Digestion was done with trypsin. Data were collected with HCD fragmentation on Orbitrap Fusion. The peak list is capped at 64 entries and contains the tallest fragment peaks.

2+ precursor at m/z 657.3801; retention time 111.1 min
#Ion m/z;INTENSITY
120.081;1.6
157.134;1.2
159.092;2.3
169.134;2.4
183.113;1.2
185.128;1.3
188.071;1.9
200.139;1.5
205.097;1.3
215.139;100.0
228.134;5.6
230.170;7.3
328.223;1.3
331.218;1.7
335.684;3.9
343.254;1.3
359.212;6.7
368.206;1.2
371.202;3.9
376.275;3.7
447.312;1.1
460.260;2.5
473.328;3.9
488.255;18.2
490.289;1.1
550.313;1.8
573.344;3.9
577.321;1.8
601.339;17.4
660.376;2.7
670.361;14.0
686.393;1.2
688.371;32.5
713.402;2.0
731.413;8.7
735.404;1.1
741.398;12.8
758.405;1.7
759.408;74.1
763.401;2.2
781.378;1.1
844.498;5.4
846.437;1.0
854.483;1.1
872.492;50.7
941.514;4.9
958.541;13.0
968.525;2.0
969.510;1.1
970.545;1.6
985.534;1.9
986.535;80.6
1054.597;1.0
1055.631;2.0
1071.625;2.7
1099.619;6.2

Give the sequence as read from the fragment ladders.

The precursor at m/z 657.3801, charge 2+, has a neutral mass of 1312.746 Da.

We read the b series from the N-terminus, starting from a proton (1.007):
b1 359.212: +358.205 = E with the terminal +229.16
b2 488.255: +129.043 = E
b3 601.339: +113.084 = L/I
b4 688.371: +87.032 = S
b5 759.408: +71.037 = A
b6 872.492: +113.084 = L/I
b7 986.535: +114.043 = N
b8 1099.619: +113.084 = L/I
Spacing between the final b ion and MH+ minus water: 196.12 = a gap (could be P + V, in either order)

Sequence with mass gaps: [+229.1629]-EELSALNL[gap 196.12]. L = Leu or Ile.

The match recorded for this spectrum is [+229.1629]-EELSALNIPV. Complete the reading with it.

The gap of 196.12 is PV, calculated 196.121.
Peptide mass: 1312.744 Da (calculated).

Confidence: 0.99
Peak labels: 215.14 -> y2, 328.22 -> y3, 359.21 -> b1, 488.26 -> b2, 601.34 -> b3, 688.37 -> b4, 759.41 -> b5, 872.49 -> b6, 986.54 -> b7, 1099.62 -> b8, 670.36 -> b4-H2O, 741.40 -> b5-H2O, 854.48 -> b6-H2O, 968.53 -> b7-H2O, 969.51 -> b7-NH3, 331.22 -> a1, 460.26 -> a2, 573.34 -> a3, 660.38 -> a4, 731.41 -> a5, 844.50 -> a6, 958.54 -> a7, 1071.63 -> a8, 157.13 -> AL-CO internal, 185.13 -> AL internal, 200.14 -> LN-CO internal, 228.13 -> LN internal, 230.17 -> cleaved tag